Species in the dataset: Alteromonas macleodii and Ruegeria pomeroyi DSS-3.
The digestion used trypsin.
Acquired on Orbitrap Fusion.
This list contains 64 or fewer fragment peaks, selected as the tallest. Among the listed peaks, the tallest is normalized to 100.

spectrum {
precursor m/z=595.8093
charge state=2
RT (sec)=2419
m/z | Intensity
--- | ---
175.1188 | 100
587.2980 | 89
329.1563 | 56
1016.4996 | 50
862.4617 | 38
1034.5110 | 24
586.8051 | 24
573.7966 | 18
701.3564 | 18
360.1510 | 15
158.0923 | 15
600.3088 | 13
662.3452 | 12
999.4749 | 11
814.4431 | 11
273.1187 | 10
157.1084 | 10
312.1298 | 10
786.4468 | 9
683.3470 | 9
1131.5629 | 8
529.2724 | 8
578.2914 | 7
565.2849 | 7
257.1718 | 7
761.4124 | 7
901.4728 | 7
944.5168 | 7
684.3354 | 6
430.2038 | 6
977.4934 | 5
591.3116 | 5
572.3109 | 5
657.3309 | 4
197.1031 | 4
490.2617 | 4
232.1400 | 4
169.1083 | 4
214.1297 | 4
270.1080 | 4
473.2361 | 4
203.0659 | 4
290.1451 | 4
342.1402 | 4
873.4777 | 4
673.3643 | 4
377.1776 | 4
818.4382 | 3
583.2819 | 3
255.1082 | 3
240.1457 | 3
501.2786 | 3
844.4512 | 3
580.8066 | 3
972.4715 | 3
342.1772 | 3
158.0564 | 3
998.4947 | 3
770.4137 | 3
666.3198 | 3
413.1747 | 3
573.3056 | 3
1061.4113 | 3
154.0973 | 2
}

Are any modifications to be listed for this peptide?
No modification to report.

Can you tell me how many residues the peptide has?
Residue count: 11.

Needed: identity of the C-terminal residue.
Residue: arginine (R).

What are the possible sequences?
* RGDTVATLSDR (high)

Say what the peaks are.
- y1-H2O, 157.1084
- y1-NH3, 158.0923
- y1, 175.1188
- b2-NH3, 197.1031
- internal-SD, 203.0659
- b2, 214.1297
- y2-NH3, 273.1187
- y2, 290.1451
- b3-NH3, 312.1298
- b3, 329.1563
- b7-H2O(2+), 342.1772
- y3-NH3, 360.1510
- y3, 377.1776
- b4-NH3, 413.1747
- b4, 430.2038
- y4-NH3, 473.2361
- y4, 490.2617
- a5, 501.2786
- b5, 529.2724
- a6, 572.3109
- b6-NH3, 583.2819
- precursor-H2O(2+), 586.8051
- precursor-NH3(2+), 587.2980
- y5, 591.3116
- b6, 600.3088
- y6, 662.3452
- a7, 673.3643
- b7-H2O, 683.3470
- b7-NH3, 684.3354
- b7, 701.3564
- y7, 761.4124
- a8, 786.4468
- b8, 814.4431
- y8-H2O, 844.4512
- y8, 862.4617
- a9, 873.4777
- b9, 901.4728
- y9, 977.4934
- b10-H2O, 998.4947
- b10-NH3, 999.4749
- b10, 1016.4996
- y10, 1034.5110

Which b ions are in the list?
b2, b3, b4, b5, b6, b7, b8, b9 and b10.

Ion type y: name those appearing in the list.
y1, y2, y3, y4, y5, y6, y7, y8, y9 and y10.

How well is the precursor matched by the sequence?
Calc. m/z 595.8098, error -0.9 ppm.

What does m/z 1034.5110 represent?
The signal at m/z 1034.5110 is annotated y10: the last 10 residues (GDTVATLSDR), charge 1+.